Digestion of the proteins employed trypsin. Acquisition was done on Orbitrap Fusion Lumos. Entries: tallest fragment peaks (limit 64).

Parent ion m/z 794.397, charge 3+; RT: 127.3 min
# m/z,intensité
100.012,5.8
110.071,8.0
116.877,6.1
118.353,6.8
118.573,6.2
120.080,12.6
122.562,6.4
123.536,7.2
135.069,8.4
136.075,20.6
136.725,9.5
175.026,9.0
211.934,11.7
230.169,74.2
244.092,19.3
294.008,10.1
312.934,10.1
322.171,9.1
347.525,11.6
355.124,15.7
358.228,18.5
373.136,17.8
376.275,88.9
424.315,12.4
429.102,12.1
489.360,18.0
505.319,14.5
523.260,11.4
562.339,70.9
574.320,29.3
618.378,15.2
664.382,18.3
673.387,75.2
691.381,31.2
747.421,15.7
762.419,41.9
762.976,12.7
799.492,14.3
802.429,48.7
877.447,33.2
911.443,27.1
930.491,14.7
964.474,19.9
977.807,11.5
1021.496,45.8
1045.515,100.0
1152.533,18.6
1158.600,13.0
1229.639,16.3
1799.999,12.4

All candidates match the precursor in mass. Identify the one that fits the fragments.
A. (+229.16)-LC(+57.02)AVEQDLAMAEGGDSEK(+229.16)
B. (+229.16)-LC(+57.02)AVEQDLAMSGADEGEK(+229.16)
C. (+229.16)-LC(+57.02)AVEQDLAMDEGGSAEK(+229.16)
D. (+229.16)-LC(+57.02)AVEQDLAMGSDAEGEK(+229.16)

Answer D: (+229.16)-LC(+57.02)AVEQDLAMGSDAEGEK(+229.16). Series b and y, matched ions: 11 for A, 14 for B, 11 for C and 16 for D.

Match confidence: 99%
Peak labels:
1045.52,b7+
376.28,y1+
673.39,b4+
230.17,tag ion
562.34,y3+
802.43,b5+
1021.50,y8+
762.42,y5+
877.45,y6+
691.38,y4+
574.32,b3+
964.47,y7+
244.09,QD internal
1152.53,y9+
373.14,EQD internal
1229.64,b9+
355.12,EQD-H2O internal
930.49,b6+
505.32,y2+
1158.60,b8+